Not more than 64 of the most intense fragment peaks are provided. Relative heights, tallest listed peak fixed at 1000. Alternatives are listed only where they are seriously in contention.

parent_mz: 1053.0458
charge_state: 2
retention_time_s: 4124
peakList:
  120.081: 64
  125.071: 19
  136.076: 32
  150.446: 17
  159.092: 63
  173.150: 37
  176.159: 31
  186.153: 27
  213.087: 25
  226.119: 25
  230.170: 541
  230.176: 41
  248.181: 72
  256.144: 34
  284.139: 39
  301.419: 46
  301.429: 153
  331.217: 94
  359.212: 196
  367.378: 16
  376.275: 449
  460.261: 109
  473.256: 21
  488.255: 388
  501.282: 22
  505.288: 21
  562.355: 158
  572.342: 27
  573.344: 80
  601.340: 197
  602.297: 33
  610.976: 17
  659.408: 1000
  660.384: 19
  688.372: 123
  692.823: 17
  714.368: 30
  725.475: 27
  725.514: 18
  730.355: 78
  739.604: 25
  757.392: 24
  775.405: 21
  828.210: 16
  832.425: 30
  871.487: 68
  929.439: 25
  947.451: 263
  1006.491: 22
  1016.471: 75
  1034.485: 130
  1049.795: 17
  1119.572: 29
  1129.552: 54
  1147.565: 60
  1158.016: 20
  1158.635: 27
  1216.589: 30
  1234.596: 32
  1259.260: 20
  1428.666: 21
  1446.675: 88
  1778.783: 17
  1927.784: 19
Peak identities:
y1	376.275
y2	562.355
y3	659.408
y5	871.487
y8	1158.635
b1	359.212
b2	488.255
b3	601.340
b4	688.372
b5	775.405
b6	832.425
b7	947.451
b8	1034.485
b9	1147.565
b10	1234.596
b12	1446.675
b5-H2O	757.392
b7-H2O	929.439
b8-H2O	1016.471
b9-H2O	1129.552
b10-H2O	1216.589
b12-H2O	1428.666
a1	331.217
a2	460.261
a3	573.344
a8	1006.491
a9	1119.572
int(PD)	213.087
int(PW-CO)	256.144
int(PW)	284.139
W immonium	159.092
tag ion	230.170
Match: [TMT6plex]-EELSSGDSLSPDPWK[TMT6plex] 0.99
Modifications: a TMT 6/10/11-plex tag on the N-terminus and a TMT 6/10/11-plex tag on K15 | Chemical formula: C87[13C]8H147N19[15N]2O32 | Theoretical neutral mass: 2104.0730 Da | Error: +1.9 ppm | Explained intensity: 81% | Backbone bonds with an ion: 13 of 14 | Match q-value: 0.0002 | From protein: Afadin (Afdn, Q9QZQ1) | Protein's organism: Mus musculus | Measured neutral mass: 2104.077 Da

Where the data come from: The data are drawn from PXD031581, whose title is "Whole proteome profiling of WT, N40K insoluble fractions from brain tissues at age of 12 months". The sample material stems from Mus musculus. Conditions of this sample: run type: fraction series; material: hippocampus; time: 12 months of age; extract: RIPA-insoluble fraction (8 M urea, 2% SDS); tmt mix: wild type and N40K transgenic; fraction: 30. Digestion was done with trypsin. Run on Q Exactive HF, fragmented with HCD.